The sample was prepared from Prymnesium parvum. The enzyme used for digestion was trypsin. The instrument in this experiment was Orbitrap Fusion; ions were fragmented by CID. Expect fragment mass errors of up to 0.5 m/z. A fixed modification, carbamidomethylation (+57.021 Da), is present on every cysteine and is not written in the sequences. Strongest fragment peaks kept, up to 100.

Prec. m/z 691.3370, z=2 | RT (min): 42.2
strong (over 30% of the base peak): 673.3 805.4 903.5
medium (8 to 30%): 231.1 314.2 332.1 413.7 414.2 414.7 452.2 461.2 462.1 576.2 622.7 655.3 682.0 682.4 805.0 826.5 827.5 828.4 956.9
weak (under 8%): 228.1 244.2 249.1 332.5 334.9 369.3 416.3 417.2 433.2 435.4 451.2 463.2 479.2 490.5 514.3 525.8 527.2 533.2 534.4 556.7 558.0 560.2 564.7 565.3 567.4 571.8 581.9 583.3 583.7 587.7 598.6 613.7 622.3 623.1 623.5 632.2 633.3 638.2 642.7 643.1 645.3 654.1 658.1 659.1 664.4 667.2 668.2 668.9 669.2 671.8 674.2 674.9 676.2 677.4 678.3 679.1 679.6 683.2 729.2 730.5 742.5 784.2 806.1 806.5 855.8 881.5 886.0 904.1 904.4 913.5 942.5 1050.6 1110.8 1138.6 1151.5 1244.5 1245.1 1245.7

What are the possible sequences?
#1 TETFPEYNRPK: 0.99

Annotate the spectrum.
231.1 = b2, 244.2 = y2, 314.2 = b3-H2O, 332.1 = b3, 451.2 = a4, 452.2 = y7++, 461.2 = b4-H2O, 479.2 = b4, 514.3 = y4, 576.2 = b5, 677.4 = y5, 678.3 = y5 iso1, 682.4 = prec-H2O++, 903.5 = y7, 1050.6 = y8, 1138.6 = b9, 1151.5 = y9

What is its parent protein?
Galactose oxidase-like Early set domain-containing protein (AB1Y20_017214, A0AB34IB56), residues 118 to 128.